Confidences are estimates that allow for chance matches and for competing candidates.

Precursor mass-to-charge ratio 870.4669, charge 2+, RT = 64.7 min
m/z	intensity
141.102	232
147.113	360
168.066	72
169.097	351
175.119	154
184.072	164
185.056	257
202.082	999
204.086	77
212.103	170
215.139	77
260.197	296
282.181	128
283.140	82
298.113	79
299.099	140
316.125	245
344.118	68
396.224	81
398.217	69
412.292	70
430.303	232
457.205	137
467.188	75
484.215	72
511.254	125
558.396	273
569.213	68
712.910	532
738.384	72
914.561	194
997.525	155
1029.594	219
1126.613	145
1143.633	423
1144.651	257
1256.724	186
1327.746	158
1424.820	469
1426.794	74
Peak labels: 147.113: y1 +K, 260.197: y2 +L, 430.303: y4 +GL, 558.396: y5 +K, 914.561: y8 +NLE, 1029.594: y9 +D, 1143.633: y10 +N, 1256.724: y11 +L, 1327.746: y12 +A, 1424.820: y13 +P, 712.910: y13^2, 202.082: b2 +NS, 316.125: b3 +N, 484.215: b5 +PA, 412.292: y4-18, 1126.613: y10-17, 184.072: b2-18, 185.056: b2-17, 298.113: b3-18, 299.099: b3-17, 467.188: b5-17, 141.102: internal PA-28, 169.097: internal PA, 212.103: internal NP, 282.181: internal PAL, 283.140: internal NPA, 344.118: internal NDN, 396.224: internal NPAL, 457.205: internal LNDN, 511.254: internal PALND
Proposed sequence: NSNPALNDNLEKGLLK
Posterior probability: 0.99
Alternative assignments: none
Calculated mass: 1738.9214 Da; Mass error: -1.2 ppm; Share of listed intensity explained: 87%; Bonds covered: 11 of 15; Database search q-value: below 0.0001; Source protein: Chloride intracellular channel protein 1 (CLIC1, F6ZHQ5); Measured neutral mass: 1738.919 Da

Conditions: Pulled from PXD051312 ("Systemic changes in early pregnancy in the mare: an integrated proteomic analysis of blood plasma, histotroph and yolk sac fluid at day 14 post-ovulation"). Organism: Equus caballus. The digesting enzyme was trypsin. MS/MS fragmentation: HCD.